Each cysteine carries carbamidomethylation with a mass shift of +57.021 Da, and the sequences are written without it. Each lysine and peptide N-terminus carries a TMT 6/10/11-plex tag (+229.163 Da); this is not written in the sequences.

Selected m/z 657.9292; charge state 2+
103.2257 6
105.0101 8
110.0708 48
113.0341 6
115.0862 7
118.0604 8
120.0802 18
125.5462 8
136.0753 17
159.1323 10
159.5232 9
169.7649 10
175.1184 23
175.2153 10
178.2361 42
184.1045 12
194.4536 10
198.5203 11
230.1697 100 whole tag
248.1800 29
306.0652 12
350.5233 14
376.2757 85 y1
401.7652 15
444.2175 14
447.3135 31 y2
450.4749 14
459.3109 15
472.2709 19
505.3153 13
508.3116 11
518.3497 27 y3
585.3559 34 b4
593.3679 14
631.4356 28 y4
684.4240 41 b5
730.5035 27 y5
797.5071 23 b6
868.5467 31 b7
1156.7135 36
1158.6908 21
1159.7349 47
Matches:
* AIGNVIAAK: 0.99
Mods: only the fixed ones | Chemical formula: C54[13C]8H109N13[15N]2O15 | Monoisotopic mass: 1313.8437 Da | Precursor error: +0.1 ppm | Backbone bonds with an ion: 5 of 8 | Protein's organism: Felis catus | Stretches of unproven order: A1-N4

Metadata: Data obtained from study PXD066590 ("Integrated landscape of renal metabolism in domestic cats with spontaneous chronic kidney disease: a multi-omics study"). Sample from Felis catus. The sample: material: kidney cortex. Proteolysis: trypsin. Run on Orbitrap Fusion Lumos.